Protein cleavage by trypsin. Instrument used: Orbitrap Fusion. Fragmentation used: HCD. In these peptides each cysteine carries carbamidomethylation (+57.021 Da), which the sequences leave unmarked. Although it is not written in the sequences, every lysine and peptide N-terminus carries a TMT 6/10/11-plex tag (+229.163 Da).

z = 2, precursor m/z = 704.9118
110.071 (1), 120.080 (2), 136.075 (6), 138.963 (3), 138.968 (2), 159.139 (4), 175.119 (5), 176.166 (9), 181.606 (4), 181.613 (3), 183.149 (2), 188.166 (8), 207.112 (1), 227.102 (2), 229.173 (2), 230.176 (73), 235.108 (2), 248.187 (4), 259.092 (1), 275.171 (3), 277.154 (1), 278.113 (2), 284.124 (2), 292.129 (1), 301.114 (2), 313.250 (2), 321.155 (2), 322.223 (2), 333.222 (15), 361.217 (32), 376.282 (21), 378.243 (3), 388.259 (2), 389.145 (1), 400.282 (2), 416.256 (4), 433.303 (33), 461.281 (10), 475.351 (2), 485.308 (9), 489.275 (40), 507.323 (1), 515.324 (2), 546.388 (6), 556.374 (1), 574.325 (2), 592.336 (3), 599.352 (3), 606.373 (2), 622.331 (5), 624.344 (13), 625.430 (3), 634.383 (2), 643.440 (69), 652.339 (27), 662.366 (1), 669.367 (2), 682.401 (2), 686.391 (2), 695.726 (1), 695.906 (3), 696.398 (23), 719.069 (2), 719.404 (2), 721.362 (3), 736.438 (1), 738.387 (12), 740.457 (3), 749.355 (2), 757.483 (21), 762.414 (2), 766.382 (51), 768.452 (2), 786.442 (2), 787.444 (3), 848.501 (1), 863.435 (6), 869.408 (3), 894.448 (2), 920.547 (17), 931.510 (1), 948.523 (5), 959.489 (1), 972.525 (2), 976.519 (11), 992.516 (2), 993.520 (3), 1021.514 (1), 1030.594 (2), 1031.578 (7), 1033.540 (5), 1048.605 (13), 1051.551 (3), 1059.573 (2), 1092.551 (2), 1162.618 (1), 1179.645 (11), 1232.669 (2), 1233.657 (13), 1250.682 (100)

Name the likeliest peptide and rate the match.
MQYNPLGK
Est. probability: 99%

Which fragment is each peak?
[(376.282, "y1"), (433.303, "y2"), (546.388, "y3"), (643.440, "y4"), (322.223, "y4(2+)"), (757.483, "y5"), (920.547, "y6"), (1048.605, "y7"), (361.217, "b1"), (489.275, "b2"), (652.339, "b3"), (766.382, "b4"), (863.435, "b5"), (976.519, "b6"), (1033.540, "b7"), (625.430, "y4-H2O"), (740.457, "y5-NH3"), (1031.578, "y7-NH3"), (749.355, "b4-NH3"), (959.489, "b6-NH3"), (333.222, "a1"), (461.281, "a2"), (624.344, "a3"), (738.387, "a4"), (948.523, "a6"), (695.906, "precursor-H2O(2+)"), (696.398, "precursor-NH3(2+)"), (278.113, "YN internal"), (136.075, "imm. Y")]

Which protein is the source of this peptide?
1-deoxyxylulose-5-phosphate synthase YajO (yajO, P77735), residues 1 to 8.

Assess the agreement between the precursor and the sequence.
Using the theoretical m/z of 704.9048, one obtains an error of +10.0 ppm.

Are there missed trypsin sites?
There are none.